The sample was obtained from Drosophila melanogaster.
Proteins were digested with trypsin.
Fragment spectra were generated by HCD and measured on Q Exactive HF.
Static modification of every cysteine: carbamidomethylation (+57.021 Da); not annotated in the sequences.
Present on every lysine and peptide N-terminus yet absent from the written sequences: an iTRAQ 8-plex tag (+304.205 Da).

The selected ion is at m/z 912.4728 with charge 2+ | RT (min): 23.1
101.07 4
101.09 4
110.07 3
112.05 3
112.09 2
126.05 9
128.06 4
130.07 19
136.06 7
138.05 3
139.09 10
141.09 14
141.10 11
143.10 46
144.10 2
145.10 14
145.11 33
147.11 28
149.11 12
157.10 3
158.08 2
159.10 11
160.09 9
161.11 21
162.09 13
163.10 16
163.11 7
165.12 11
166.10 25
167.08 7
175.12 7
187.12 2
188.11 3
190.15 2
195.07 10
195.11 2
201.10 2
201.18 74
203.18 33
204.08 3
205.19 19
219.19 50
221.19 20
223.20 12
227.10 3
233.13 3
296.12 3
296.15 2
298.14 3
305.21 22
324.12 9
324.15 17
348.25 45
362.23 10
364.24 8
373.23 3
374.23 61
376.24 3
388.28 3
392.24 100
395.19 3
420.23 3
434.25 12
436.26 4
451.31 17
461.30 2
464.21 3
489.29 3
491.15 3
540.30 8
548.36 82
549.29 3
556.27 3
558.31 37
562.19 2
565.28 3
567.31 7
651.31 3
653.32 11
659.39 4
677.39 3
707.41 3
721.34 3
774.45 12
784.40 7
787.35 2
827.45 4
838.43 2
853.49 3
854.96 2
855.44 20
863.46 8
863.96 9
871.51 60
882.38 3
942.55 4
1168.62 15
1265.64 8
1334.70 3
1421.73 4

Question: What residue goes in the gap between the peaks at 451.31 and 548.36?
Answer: Gap: 97.05 | Match: proline (P) | Residue mass: 97.05

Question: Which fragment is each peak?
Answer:
- 451.31: y1
- 548.36: y2
- 677.39: y3
- 774.45: y4
- 871.51: y5
- 436.26: y5(2+)
- 942.55: y6
- 1168.62: y8
- 392.24: b1
- 489.29: b2
- 882.38: b5
- 659.39: y3-18
- 853.49: y5-18
- 1334.70: y10-98
- 558.31: b3-98
- 784.40: b5-98
- 855.44: b6-98
- 364.24: a1
- 461.30: a2
- 298.14: internal-PEA
- 324.15: internal-PPE
- 491.15: internal-PS[+79.9663]PE
- 305.21: whole tag

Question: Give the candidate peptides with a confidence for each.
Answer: SPS[+79.9663]PEAPPEPK
Probability: 99%

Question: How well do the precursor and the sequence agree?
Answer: The mass error is -0.9 ppm, as the calculated m/z is 912.4737.

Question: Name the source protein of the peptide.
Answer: Hepatocyte growth factor-regulated tyrosine kinase substrate (Hrs, Q960X8), residues 300 to 310 (not unique: other genes encoding it, 1).

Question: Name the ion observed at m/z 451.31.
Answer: The m/z 451.31 peak is y1, meaning the last residue (K), charge 1+.